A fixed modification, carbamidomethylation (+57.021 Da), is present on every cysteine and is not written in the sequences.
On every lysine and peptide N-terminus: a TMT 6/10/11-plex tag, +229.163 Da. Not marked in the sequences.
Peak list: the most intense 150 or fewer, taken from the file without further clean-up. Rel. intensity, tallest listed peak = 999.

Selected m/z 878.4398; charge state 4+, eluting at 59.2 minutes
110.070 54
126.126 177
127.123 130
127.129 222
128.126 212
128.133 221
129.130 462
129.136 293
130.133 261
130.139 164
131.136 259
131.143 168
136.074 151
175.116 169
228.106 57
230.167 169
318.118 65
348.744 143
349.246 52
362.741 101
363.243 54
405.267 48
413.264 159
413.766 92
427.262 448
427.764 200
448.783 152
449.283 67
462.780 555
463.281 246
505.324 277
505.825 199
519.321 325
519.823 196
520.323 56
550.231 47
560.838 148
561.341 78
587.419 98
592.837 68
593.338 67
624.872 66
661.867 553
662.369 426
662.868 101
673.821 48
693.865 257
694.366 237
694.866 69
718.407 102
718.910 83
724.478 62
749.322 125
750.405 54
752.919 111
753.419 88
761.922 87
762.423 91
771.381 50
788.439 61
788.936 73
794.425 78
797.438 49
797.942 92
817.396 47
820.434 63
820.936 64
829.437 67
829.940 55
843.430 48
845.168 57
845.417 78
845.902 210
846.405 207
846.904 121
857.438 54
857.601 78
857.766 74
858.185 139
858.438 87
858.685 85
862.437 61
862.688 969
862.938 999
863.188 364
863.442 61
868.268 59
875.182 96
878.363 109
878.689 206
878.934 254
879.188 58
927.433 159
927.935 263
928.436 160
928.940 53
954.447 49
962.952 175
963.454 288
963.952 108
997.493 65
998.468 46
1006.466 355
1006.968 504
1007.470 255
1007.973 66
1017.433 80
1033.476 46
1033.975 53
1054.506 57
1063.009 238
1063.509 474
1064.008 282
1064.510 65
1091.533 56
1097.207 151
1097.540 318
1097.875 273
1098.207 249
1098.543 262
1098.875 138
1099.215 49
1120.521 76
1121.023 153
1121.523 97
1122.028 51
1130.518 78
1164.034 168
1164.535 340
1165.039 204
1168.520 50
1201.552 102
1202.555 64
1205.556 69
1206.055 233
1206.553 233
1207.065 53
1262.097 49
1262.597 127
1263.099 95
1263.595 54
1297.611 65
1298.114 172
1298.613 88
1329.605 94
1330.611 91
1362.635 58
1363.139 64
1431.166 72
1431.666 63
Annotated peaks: 462.780 is b4++, 1006.968 is y18++ M+1, 1063.509 is y19++ M+1, 129.130 is tag reporter, 427.262 is b3++, 1006.466 is y18++, 1164.535 is y21++ M+1, 519.321 is b5++, 129.136 is tag reporter, 963.454 is y17++ M+1, 1064.008 is y19++ M+2, 927.935 is y16++ M+1, 130.133 is tag reporter, 131.136 is tag reporter, 693.865 is b8++, 1007.470 is y18++ M+2, 463.281 is b4++ M+1, 1063.009 is y19++, 694.366 is b8++ M+1, 127.129 is tag reporter, 128.133 is tag reporter, 128.126 is tag reporter, 845.902 is y15++, 846.405 is y15++ M+1, 1165.039 is y21++ M+2, 427.764 is b3++ M+1, 519.823 is b5++ M+1, 126.126 is tag reporter, 962.952 is y17++, 1298.114 is y24-CH4SO++ M+1, 175.116 is y1, 230.167 is whole tag, 1164.034 is y21++, 131.143 is tag reporter, 130.139 is tag reporter, 928.436 is y16++ M+2, 927.433 is y16++, 1121.023 is y20++ M+1, 136.074 is immonium Y, 127.123 is tag reporter, 749.322 is y6, 846.904 is y15++ M+2, 963.952 is y17++ M+2, 1201.552 is y10-NH3, 362.741 is b2++, 587.419 is b1, 1121.523 is y20++ M+2, 1329.605 is y24++, 1298.613 is y24-CH4SO++ M+2, 1017.433 is y8-NH3, 1130.518 is y9-NH3, 1120.521 is y20++, 694.866 is b8++ M+2, 592.837 is b6++, 593.338 is b6++ M+1, 829.437 is b11++, 1007.973 is y18++ M+3, 318.118 is y2-NH3, 1297.611 is y24-CH4SO++, 1064.510 is y19++ M+3, 1202.555 is y10-NH3 M+1, 820.936 is b11-H2O++ M+1, 820.434 is b11-H2O++, 724.478 is b2, 862.437 is precursor-CH4SO++++, 520.323 is b5++ M+2, 829.940 is b11++ M+1, 750.405 is b9++, 363.243 is b2++ M+1, 110.070 is immonium H, 928.940 is y16++ M+3, 1122.028 is y20++ M+3, 954.447 is y17-NH3++, 673.821 is y11++, 817.396 is y14++, 550.231 is y4
First choice: KHEALM(ox)SDLSAYGSSIQALREQAQSCR [almost certain, 99%]
Precursor error: -13.1 ppm | Backbone bonds with an ion: 17 of 26 | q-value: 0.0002 | Protein match: Spectrin alpha chain, non-erythrocytic 1 (Sptan1, P16546)

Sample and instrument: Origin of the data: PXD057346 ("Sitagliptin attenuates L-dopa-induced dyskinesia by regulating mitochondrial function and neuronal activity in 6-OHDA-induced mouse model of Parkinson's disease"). Sampled organism(s): Mus musculus. The sample: run type: fraction series; material: striatum; mixed conditions: vehicle + L-dopa and sitagliptin + L-dopa; fraction: fraction 11. Proteolysis was carried out with trypsin. Mass spectrometer: Orbitrap Exploris 240. Fragmentation method: HCD.